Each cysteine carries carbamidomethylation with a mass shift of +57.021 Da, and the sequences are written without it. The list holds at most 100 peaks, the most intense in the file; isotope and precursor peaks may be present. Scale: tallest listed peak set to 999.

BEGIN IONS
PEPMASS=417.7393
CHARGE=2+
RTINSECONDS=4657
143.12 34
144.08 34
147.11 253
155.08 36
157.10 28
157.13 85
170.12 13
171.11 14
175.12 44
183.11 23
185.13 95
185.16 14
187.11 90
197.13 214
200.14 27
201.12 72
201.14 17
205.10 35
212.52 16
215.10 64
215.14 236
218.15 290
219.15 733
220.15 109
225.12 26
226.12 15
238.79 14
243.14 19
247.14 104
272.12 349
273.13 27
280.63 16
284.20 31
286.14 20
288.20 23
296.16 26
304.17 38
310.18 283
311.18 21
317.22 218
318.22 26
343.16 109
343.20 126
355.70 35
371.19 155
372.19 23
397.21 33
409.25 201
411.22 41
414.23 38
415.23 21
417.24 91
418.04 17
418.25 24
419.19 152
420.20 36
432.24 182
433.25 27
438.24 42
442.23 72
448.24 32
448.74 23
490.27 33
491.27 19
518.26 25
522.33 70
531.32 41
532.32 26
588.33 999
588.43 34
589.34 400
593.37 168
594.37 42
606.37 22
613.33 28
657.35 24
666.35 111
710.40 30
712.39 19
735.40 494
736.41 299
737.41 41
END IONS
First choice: VFGVDVAK
Conf.: firm, 99%
Modifications: none; Matched intensity: 66%; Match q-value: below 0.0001; Source protein: Putative ATP-binding component of a transport system (yadG, Q6ML88); Neutral mass: 833.464 Da; Order not shown by the fragments: none
Peak identities: 143.12 internal-VA-CO, 147.11 y1, 157.10 internal-GV, 171.11 internal-VA, 187.11 internal-VD-CO, 200.14 y2-H2O, 201.12 y2-NH3, 205.10 internal-FG, 215.10 internal-VD, 218.15 y2, 219.15 a2, 220.15 a2 13C, 247.14 b2, 272.12 internal-GVD, 273.13 internal-GVD 13C, 286.14 internal-DVA, 304.17 b3, 317.22 y3, 318.22 y3 13C, 371.19 internal-GVDV, 372.19 internal-GVDV 13C, 414.23 y4-H2O, 419.19 internal-FGVD, 420.20 internal-FGVD 13C, 432.24 y4, 433.25 y4 13C, 518.26 b5, 531.32 y5, 532.32 y5 13C, 588.33 y6, 589.34 y6 13C, 735.40 y7, 736.41 y7 13C, 737.41 y7 13C2

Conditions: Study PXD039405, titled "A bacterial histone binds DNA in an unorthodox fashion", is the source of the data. Sample conditions: organism: Bdellovibrio bacteriovorus; material: cells; extract: whole cell extract; method: Q Exactive, HCD, 120 min gradient. Proteins were digested with trypsin. The fragments were produced by HCD.